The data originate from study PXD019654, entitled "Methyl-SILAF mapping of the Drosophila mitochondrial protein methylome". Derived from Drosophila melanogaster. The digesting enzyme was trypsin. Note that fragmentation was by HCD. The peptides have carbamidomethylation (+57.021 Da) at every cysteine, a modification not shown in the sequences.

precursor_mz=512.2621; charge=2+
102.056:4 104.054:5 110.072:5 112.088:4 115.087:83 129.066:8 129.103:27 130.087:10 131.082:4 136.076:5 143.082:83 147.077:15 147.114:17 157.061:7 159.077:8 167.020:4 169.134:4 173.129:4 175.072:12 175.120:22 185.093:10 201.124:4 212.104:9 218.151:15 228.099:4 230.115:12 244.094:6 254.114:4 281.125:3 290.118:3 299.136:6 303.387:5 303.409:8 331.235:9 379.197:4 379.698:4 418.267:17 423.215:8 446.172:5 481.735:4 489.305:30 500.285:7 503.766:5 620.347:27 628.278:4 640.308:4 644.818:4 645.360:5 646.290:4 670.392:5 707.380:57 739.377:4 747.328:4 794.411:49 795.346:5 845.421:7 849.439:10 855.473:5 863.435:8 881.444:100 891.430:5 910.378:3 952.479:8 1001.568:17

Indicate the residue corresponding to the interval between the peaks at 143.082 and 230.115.
Gap 87.033: serine (S), residue mass 87.032.

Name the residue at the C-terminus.
It is lysine (K).

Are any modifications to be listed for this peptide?
No, none.

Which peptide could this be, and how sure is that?
* AASSSMASLAK - near certain

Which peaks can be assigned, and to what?
M immonium 104.054, a2 115.087, y1-18 129.103, y1-17 130.087, int. AS-28 131.082, b2 143.082, int. SS-28 147.077, y1 147.114, int. SS-18 157.061, int. AS 159.077, int. SS 175.072, y2-17 201.124, b3-18 212.104, y2 218.151, b3 230.115, int. SMA 290.118, b4-18 299.136, y3 331.235, y4 418.267, y5 489.305, y6 620.347, y7 707.380, y8 794.411, y9-18 863.435, y9 881.444, y10 952.479

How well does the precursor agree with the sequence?
Expected m/z 512.2606; deviation +2.9 ppm.

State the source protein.
[Pyruvate dehydrogenase (acetyl-transferring)] kinase, mitochondrial (Pdk, P91622), residues 10 to 20.